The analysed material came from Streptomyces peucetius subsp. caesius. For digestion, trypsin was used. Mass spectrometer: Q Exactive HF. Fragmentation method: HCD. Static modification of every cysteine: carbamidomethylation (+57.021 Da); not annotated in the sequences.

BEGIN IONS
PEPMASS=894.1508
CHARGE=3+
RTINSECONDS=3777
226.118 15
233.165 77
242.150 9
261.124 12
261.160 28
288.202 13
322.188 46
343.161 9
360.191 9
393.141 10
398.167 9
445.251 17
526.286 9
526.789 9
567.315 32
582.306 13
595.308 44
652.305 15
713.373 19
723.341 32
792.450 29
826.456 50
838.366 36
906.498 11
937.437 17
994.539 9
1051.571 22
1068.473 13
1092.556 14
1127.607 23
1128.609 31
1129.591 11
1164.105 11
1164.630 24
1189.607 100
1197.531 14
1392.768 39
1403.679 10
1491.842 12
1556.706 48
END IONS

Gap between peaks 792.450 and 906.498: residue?
Measured gap 114.048 versus residue mass 114.043: a match to asparagine (N).

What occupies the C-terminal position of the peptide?
Arginine, symbol R.

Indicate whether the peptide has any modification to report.
The answer is no.

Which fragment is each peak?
{"y4": 445.251, "y5 +H": 582.306, "y7 +PL": 792.450, "y8 +N": 906.498, "y10 +GE": 1092.556, "y11 +P": 1189.607, "y11 2+": 595.308, "y13 +DV": 1403.679, "b5": 713.373, "b6 +I": 826.456, "b8 +PA": 994.539, "b9 +G": 1051.571, "b9 2+": 526.286, "b10 +L": 1164.630, "b12 +LD": 1392.768, "b13 +V": 1491.842, "b4-NH3": 567.315, "internal PAG": 226.118, "internal AGL": 242.150, "internal LHA": 322.188, "internal PGEN": 398.167, "b9 2+ 13C": 526.789}

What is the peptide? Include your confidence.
{"QRLWEIPAGLLDVPGENPLHAAQR": 0.99}